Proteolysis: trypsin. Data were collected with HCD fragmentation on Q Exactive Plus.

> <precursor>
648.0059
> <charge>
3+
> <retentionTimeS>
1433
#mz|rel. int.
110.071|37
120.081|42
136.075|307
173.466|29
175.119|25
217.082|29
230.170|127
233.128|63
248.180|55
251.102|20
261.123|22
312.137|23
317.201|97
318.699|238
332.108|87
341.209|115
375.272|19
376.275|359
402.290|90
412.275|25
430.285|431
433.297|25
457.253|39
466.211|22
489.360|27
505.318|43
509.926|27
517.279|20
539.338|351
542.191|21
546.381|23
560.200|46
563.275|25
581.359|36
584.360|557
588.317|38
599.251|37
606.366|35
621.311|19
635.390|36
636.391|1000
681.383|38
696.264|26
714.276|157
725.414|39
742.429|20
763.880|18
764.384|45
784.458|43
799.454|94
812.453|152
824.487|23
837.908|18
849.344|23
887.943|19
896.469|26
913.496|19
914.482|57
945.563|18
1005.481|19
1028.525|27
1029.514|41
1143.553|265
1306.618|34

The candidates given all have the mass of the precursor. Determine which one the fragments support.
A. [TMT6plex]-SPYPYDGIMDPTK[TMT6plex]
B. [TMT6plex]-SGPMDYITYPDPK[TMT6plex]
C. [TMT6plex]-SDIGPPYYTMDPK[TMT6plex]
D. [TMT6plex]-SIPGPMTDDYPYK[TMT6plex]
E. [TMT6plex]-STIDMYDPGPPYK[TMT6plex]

Answer: D
The number of matched b and y ions is 2 for A, 2 for B, 2 for C, 15 for D and 6 for E.

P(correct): 99%
Explained peaks:
imm(Y) 136.075
internal-TD 217.082
tag ion 230.170
internal-YP-CO 233.128
internal-YP 261.123
b1+ 317.201
y3++ 318.699
internal-TDD 332.108
y1+ 376.275
a2+ 402.290
b2-H2O+ 412.275
b2+ 430.285
y2+ 539.338
internal-PMTDD 560.200
b4+ 584.360
internal-PGPMTD 599.251
y3+ 636.391
a6+ 784.458
y4+ 799.454
b6+ 812.453
y5-H2O+ 896.469
b7+ 913.496
y5+ 914.482
b8+ 1028.525
y6+ 1029.514
b9+ 1143.553
b10+ 1306.618